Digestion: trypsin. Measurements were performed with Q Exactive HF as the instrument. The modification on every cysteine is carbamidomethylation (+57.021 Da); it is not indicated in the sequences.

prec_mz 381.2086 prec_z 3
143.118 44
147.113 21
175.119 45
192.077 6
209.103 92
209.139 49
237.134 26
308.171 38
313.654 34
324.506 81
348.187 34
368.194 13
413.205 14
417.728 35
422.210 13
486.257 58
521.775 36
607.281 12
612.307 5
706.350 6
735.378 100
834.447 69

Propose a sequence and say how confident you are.
VAHVGDRPYK
Estimated confidence: 99%
Alternative assignments: none in contention

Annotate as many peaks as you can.
147.113 y1
834.447 y7
417.728 y7 2+
486.257 y8 2+
324.506 y8 3+
521.775 y9 2+
348.187 y9 3+
308.171 b3
368.194 b7 2+
143.118 a2
209.103 int AH
209.139 int HV-CO
237.134 int HV